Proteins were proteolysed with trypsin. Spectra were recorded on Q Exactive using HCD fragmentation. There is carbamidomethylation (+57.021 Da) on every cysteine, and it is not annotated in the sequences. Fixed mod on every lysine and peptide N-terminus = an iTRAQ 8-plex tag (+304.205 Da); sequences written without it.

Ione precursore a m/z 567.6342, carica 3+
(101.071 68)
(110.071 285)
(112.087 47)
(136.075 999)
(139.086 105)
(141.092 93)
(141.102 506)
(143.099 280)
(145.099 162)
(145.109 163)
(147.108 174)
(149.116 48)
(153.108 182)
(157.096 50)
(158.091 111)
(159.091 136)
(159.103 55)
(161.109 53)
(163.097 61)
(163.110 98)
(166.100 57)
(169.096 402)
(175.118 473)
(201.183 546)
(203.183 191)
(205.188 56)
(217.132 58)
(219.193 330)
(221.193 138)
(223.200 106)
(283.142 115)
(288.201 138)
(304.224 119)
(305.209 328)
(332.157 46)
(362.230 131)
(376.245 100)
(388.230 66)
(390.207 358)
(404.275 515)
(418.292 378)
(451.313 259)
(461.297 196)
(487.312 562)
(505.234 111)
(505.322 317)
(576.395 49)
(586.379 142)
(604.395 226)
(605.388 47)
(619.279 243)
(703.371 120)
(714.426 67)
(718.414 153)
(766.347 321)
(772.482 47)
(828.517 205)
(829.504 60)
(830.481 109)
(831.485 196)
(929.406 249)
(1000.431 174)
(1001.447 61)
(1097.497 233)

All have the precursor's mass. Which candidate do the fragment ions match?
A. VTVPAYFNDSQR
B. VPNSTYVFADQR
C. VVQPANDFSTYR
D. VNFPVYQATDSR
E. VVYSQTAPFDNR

Answer: A

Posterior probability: 0.99
Peak identities: imm Y (136.075), b2-H2O (487.312), b1 (404.275), PA-CO internal (141.102), y1 (175.118), PA internal (169.096), y3 (390.207), whole tag (305.209), y6 (766.347), b2 (505.322), y7 (929.406), y5 (619.279), y9 (1097.497), b3 (604.395), y8 (1000.431), b3-H2O (586.379), y4 (505.234), y1-NH3 (158.091), imm Q (101.071), a3 (576.395), imm R-NH3 (112.087), b5 (772.482), PAY internal (332.157)